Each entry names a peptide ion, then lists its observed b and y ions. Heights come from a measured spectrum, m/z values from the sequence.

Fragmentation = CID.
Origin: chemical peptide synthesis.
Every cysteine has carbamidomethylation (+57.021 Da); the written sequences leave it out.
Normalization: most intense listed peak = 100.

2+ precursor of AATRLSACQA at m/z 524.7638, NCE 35
218.1135 20 y2
244.1292 2 b3
257.1608 1 b5++
300.6768 1 b6++
336.1954 2 b7++
378.1442 49 y3
400.2303 23 b4
403.2029 2 y7++
449.1813 35 y4
489.2453 7 y9++
513.3143 32 b5
536.2133 13 y5
600.3464 68 b6
649.2974 14 y6
671.3835 100 b7
805.3985 4 y7
831.4141 61 b8
906.4462 7 y8
959.4727 1 b9
977.4833 1 y9

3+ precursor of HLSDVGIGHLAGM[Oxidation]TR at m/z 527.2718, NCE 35
169.5948 1 b3++
175.1190 5 y1
212.1047 2 y3++
227.1082 3 b4++
240.6154 2 y4++
251.1503 25 b2
276.1339 2 y5++
276.1666 2 y2
276.6425 2 b5++
305.1532 1 b6++
332.6760 2 y6++
338.1823 2 b3
390.2060 2 b8++
401.2054 12 y7++
423.2020 3 y3
429.7162 13 y8++
453.2092 16 b4
458.7354 61 b9++
480.2235 19 y4
486.2582 5 y9++
515.2775 75 b10++
551.2606 58 y5
552.2776 13 b5
564.3032 19 y11++
579.3067 2 b12++
609.2991 10 b6
621.8166 6 y12++
652.8244 6 b13++
664.3447 26 y6
665.3326 100 y13++
703.3483 8 b14++
722.3832 42 b7
779.4046 21 b8
801.4036 5 y7
858.4250 7 y8
916.4636 3 b9
971.5091 1 y9
1028.5305 1 y10
1029.5476 1 b10
1127.5990 1 y11
1242.6260 1 y12

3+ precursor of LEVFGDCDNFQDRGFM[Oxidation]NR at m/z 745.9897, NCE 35
243.1339 52 b2
289.1619 1 y2
292.1365 4 y4++
342.2024 33 b3
436.1973 2 y3
456.2112 12 y7++
489.2708 16 b4
520.2405 13 y8++
546.2922 12 b5
583.2657 12 y4
593.7747 8 y9++
650.7962 40 y10++
661.3192 37 b6
708.3097 100 y11++
788.3250 56 y12++
796.3882 6 y6
798.8410 19 b13++
821.3498 17 b7
827.3517 11 b14++
845.8385 41 y13++
900.8859 8 b15++
911.4152 7 y7
936.3768 27 b8
974.4036 9 b16++
1039.4738 9 y8
1050.4197 8 b9
1061.9390 32 y17++
1186.5422 4 y9
1197.4882 3 b10
1300.5851 2 y10
1325.5466 1 b11
1415.6121 1 y11

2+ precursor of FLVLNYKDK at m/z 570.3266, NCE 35
261.1598 45 b2
262.1397 11 y2
334.1741 1 y5++
360.2282 19 b3
390.2347 4 y3
390.7162 4 y6++
440.2504 43 y7++
473.3122 5 b4
496.7924 11 y8++
497.2738 11 b8++
553.2980 17 y4
587.3552 2 b5
667.3409 41 y5
750.4185 2 b6
780.4250 72 y6
878.5134 7 b7
879.4935 100 y7
992.5775 3 y8
993.5404 14 b8

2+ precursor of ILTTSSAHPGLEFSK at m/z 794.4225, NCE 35
227.1754 1 b2
234.1448 1 y2
328.2231 2 b3
381.2133 7 y3
389.2107 1 y7++
406.2191 1 b8++
429.2708 1 b4
457.7402 1 y8++
483.2562 1 b10++
493.2587 1 y9++
510.2558 6 y4
516.3028 1 b5
536.7747 1 y10++
580.2908 3 y11++
603.3348 1 b6
604.3195 1 b12++
623.3399 2 y5
630.8146 15 y12++
674.3719 3 b7
677.8537 1 b13++
680.3614 9 y6
681.3384 64 y13++
721.3698 1 b14++
737.8804 15 y14++
777.4141 100 y7
811.4308 31 b8
908.4836 2 b9
914.4730 31 y8
965.5051 2 b10
985.5101 17 y9
1072.5422 22 y10
1078.5891 7 b11
1159.5742 18 y11
1207.6317 11 b12
1260.6219 12 y12
1354.7002 7 b13
1361.6696 16 y13
1441.7322 5 b14
1474.7537 1 y14